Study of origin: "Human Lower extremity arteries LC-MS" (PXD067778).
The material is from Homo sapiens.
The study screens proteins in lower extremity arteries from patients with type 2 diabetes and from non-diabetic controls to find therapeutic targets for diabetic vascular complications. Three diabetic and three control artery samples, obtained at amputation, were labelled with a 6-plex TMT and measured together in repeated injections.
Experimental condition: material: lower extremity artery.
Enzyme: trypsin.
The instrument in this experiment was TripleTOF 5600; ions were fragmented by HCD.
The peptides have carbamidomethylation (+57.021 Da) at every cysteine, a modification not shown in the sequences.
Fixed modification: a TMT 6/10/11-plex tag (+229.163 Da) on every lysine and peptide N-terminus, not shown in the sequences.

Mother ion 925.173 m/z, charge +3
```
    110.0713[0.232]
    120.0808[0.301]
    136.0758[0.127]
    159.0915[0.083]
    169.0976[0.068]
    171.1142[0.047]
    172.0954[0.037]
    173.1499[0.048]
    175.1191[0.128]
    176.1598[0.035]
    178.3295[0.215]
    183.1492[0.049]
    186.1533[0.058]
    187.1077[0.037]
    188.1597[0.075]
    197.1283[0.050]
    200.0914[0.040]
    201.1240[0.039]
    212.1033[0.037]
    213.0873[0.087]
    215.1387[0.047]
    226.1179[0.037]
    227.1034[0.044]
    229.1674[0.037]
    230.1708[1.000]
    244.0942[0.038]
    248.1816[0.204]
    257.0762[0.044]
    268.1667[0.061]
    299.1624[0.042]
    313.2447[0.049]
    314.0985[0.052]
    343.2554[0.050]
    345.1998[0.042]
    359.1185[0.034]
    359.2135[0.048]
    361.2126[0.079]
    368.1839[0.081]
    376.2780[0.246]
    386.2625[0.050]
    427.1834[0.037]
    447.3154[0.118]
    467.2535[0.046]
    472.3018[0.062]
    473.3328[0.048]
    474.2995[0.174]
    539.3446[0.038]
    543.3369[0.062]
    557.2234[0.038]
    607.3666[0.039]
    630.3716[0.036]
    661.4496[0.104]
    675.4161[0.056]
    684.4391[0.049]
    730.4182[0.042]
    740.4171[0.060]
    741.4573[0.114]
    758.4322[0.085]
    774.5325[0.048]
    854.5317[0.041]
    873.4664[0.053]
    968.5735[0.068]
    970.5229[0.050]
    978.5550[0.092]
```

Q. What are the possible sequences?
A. MLPIGLNMCAPTDQDLITLAK (confidence 99%)

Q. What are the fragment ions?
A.
m/z 230.17: tag ion
m/z 361.21: b1
m/z 376.28: y1
m/z 447.32: y2
m/z 474.30: b2
m/z 661.45: y4
m/z 684.44: b4
m/z 741.46: b5
m/z 774.53: y5

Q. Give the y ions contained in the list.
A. y1, y2, y4 and y5.

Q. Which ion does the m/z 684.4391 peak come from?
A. The signal at m/z 684.4391 corresponds to b4, namely the first 4 residues (MLPI), charge 1+.

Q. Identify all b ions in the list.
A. b1, b2, b4 and b5.